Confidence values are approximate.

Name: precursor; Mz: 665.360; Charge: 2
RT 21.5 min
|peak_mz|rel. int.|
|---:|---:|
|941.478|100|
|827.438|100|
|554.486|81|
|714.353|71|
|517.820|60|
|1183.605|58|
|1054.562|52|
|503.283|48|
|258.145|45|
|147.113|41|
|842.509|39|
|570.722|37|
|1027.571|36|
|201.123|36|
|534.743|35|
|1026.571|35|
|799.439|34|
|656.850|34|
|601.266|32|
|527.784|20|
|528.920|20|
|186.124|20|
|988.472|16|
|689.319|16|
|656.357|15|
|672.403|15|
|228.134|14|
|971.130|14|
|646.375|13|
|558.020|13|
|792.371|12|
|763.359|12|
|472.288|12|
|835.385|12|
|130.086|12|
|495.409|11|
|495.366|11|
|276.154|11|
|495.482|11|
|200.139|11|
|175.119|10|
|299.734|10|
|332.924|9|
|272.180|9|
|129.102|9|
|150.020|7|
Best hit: NRSNELINLEK
Match probability: 0.99
Alternative assignments: none
Elemental formula: C55H96N18O20; Intensity explained: 59%
Fragment annotation:
ion	m/z
y1	147.113
y2	276.154
y4	503.283
b5	601.266
b6	714.353
b7	827.438
b8	941.478
b9	1054.562
b9++	527.784
b10	1183.605
y1-H2O	129.102
y1-NH3	130.086
y2-H2O	258.145
a7	799.439
a9	1026.571
parent-H2O++	656.357
parent-NH3++	656.850
internal IN-CO	200.139
internal IN	228.134
a9 M+1	1027.571

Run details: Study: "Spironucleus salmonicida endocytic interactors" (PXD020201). The analysed material came from Spironucleus salmonicida. Conditions of this sample: extract: native anti-HA co-immunoprecipitation eluate. Proteins were subjected to digestion with trypsin. Spectra from Orbitrap Fusion Lumos.